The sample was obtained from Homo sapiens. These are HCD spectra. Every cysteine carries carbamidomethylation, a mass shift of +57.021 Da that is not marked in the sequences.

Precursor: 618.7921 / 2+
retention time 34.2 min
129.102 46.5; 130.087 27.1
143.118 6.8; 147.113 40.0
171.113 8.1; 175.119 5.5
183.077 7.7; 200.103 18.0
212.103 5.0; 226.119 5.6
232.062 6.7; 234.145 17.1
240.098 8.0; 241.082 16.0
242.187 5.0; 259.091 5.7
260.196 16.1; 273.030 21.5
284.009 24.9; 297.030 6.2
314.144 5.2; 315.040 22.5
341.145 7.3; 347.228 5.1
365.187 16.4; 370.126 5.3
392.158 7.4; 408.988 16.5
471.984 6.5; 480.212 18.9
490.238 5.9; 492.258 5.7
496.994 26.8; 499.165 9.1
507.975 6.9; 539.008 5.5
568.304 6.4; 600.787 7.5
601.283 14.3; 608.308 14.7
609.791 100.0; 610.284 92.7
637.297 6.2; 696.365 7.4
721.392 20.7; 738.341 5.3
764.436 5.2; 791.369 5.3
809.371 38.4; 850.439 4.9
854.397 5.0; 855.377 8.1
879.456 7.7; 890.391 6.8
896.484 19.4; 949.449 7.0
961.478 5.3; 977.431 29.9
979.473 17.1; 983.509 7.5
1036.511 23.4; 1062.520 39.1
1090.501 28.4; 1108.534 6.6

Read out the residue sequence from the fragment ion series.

Since the precursor at m/z 618.7921 has charge 2+, its neutral mass is 1235.570 Da.

Stepping through the y ions from the C-terminus, beginning from water plus a proton (19.018):
y1 147.113: +128.095 = K
y2 234.145: +87.032 = S
y3 365.187: +131.042 = M
y4 480.212: +115.025 = D
y5 608.308: +128.096 = K
y6 721.392: +113.084 = L/I
y7 850.439: +129.047 = E
y8 979.473: +129.034 = E
y9 1108.534: +129.061 = E
Interval from the last y ion to the full peptide (MH+): 128.04 = Q

The peptide assignment is QEEELKDMSK, for which the calculated mass is 1235.570 Da. The masses do not tell L from I, so that choice is not read from the ladders.

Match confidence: 99%
Ion assignments: 147.113 is y(1) | 234.145 is y(2) | 365.187 is y(3) | 480.212 is y(4) | 608.308 is y(5) | 721.392 is y(6) | 850.439 is y(7) | 979.473 is y(8) | 490.238 is y(8)++ | 1108.534 is y(9) | 129.102 is y(1)-H2O | 130.087 is y(1)-NH3 | 961.478 is y(8)-H2O | 1090.501 is y(9)-H2O | 240.098 is b(2)-H2O | 241.082 is b(2)-NH3 | 370.126 is b(3)-NH3 | 499.165 is b(4)-NH3 | 854.397 is b(7)-H2O | 855.377 is b(7)-NH3 | 609.791 is precursor-H2O++ | 610.284 is precursor-NH3++ | 242.187 is internal LK | 259.091 is internal EE